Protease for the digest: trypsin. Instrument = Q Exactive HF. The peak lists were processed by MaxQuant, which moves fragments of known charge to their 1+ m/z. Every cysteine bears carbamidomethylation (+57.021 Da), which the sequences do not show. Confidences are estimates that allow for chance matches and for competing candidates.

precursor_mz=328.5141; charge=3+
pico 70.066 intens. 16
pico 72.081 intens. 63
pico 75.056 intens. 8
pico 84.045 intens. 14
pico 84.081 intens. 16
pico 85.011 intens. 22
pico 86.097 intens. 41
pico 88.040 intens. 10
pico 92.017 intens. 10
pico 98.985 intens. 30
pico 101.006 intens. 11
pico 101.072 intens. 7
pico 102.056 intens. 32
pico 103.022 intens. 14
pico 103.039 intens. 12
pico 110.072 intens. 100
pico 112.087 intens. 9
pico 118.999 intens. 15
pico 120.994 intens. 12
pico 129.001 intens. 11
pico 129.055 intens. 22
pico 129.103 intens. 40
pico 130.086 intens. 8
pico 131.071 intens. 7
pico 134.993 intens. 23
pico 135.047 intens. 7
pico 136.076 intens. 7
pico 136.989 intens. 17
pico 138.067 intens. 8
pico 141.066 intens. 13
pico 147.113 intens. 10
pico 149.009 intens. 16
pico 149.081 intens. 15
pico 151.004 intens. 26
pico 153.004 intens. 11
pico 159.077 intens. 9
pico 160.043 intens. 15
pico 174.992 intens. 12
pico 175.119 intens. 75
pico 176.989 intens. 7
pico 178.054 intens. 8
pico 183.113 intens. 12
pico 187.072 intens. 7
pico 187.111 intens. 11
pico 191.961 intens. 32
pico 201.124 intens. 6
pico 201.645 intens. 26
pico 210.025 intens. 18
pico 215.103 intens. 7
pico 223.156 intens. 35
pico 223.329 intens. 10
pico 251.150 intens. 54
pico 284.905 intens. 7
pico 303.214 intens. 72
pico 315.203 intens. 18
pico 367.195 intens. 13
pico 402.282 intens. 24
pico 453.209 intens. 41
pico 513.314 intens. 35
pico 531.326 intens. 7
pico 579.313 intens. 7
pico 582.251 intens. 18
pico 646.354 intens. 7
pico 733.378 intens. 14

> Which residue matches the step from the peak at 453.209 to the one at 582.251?
Difference 129.042, in line with glutamate (E) (residue mass 129.043).

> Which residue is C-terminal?
R (arginine).

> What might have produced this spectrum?
HLSDEVKR (prob. 99%)

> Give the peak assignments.
72.081: V immonium | 84.045: E-H2O immonium | 84.081: K-NH3 immonium | 86.097: L/I immonium | 88.040: D immonium | 102.056: E immonium | 110.072: H immonium | 112.087: R-NH3 immonium | 175.119: y(1) | 183.113: internal LS-H2O | 201.124: internal LS | 201.645: y(3)(2+) | 223.156: a(2) | 251.150: b(2) | 303.214: y(2) | 367.195: y(6)(2+) | 402.282: y(3) | 453.209: b(4) | 513.314: y(4)-H2O | 531.326: y(4) | 582.251: b(5) | 646.354: y(5) | 733.378: y(6)

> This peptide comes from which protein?
Large ribosomal subunit protein uL3 (RPL3, P14126, Saccharomyces cerevisiae), residues 109 to 116.

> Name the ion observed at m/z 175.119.
The peak at m/z 175.119 belongs to y(1), i.e. the last residue (R), charge 1+.

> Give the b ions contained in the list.
b2, b4 and b5.